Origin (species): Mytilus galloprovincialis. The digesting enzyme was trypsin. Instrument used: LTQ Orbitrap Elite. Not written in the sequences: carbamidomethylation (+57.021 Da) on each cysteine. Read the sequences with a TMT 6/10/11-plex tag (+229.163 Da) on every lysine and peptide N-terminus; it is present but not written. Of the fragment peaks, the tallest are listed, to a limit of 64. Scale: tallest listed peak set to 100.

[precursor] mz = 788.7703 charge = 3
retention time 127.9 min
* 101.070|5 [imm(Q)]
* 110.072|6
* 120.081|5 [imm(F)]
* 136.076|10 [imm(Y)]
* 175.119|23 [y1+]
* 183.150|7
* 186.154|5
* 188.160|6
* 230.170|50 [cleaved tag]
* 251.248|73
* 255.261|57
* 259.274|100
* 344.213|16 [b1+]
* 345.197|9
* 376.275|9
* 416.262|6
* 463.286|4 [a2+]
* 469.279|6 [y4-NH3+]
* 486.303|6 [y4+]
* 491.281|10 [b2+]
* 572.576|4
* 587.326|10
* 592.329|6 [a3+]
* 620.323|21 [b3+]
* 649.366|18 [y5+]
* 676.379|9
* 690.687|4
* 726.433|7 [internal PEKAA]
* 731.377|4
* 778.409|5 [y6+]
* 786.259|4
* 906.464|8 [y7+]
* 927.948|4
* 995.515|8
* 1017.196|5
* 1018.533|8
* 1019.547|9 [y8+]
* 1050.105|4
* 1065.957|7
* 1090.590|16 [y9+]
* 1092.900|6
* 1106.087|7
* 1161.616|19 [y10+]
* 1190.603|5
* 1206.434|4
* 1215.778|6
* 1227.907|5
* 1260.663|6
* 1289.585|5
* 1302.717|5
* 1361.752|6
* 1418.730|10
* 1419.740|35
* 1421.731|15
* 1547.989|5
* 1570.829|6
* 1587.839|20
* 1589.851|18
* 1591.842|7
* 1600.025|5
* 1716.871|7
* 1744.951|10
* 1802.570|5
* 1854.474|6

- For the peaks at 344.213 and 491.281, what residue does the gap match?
  The spacing of 147.068 matches phenylalanine (F), whose residue mass is 147.068.

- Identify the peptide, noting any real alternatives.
  1. NFEPEKAAIQEYPITR (high, 99%)

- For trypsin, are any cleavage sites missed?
  The chain stayed uncut after K6, which makes 1.

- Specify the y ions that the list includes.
  y1, y4, y5, y6, y7, y8, y9 and y10.

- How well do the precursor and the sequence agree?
  Taking 788.7703 as the calculated m/z, the error equals 0.0 ppm.